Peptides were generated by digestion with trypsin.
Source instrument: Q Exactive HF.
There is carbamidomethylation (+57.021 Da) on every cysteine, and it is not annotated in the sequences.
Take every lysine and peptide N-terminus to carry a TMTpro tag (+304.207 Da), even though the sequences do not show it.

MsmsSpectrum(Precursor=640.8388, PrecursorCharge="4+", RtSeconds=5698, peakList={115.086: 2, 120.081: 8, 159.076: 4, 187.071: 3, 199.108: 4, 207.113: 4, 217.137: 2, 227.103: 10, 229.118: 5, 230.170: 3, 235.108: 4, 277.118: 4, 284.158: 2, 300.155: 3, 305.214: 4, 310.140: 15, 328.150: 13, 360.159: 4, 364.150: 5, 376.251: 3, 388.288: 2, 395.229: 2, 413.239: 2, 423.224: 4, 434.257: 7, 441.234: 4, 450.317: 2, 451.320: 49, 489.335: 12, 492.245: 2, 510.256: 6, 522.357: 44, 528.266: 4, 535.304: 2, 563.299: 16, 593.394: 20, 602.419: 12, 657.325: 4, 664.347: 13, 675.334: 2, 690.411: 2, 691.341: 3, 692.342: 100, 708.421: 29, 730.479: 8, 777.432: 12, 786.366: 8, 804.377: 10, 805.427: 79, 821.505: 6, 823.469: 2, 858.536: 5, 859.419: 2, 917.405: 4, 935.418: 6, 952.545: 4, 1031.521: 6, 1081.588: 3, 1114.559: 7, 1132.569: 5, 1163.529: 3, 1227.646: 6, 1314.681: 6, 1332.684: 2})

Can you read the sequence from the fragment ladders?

The uncharged mass of the precursor at m/z 640.8388 (4+) is 2559.326 Da.

y ladder as read from the C-terminus, with water plus a proton (19.018) as the base:
y1 451.320: +432.302 = K(+304.21)
y2 522.357: +71.037 = A
y3 593.394: +71.037 = A
y4 708.421: +115.027 = D
y5 821.505: +113.084 = L/I
y6 952.545: +131.040 = M
y7 1081.588: +129.043 = E
Subtracting the last y ion from MH+: 1478.75 = a gap (residues unknown)

We read the b series from the N-terminus, starting from a proton (1.007):
b1 434.257: +433.250 = E with the terminal +304.21
b2 563.299: +129.042 = E
b3 692.342: +129.043 = E
b4 805.427: +113.085 = L/I
b6 1031.521: +226.094 = possibly E + P
b7 1132.569: +101.048 = T
b9 1332.684: +200.115 = possibly L/I + S, or T + V

Between the cleavages of b 1332.684 and y 1081.588, by the precursor mass: 147.07 = F

The steps fix EEEL[226.094 Da]T[200.115 Da]FEMLDAAK, where a mass stands for residues that they leave open. Mass does not tell L from I, so L stands for either.

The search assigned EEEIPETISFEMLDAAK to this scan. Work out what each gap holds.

Gap 226.094 -> PE (226.095)
Gap 200.115 -> IS (200.116)
Total: 2559.328 Da calculated, 2559.326 Da from the precursor.

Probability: 0.99
Assigned peaks: {"120.08": "Imm-F", "159.08": "internal DA-CO", "187.07": "internal DA", "199.11": "internal PE-CO", "207.11": "internal SF-CO", "227.10": "internal PE", "229.12": "internal LD", "235.11": "internal SF", "277.12": "internal FE", "300.16": "internal LDA", "305.21": "cleaved tag", "310.14": "internal PET-H2O", "328.15": "internal PET", "360.16": "internal MLD", "364.15": "internal SFE", "434.26": "b1", "441.23": "internal IPET", "451.32": "y1", "522.36": "y2", "528.27": "internal PETIS", "535.30": "a2", "563.30": "b2", "593.39": "y3", "664.35": "a3", "675.33": "internal PETISF", "690.41": "y4-H2O", "692.34": "b3", "708.42": "y4", "777.43": "a4", "805.43": "b4", "821.51": "y5", "952.55": "y6", "1031.52": "b6", "1081.59": "y7", "1114.56": "b7-H2O", "1132.57": "b7", "1227.65": "b8-H2O", "1314.68": "b9-H2O", "1332.68": "b9"}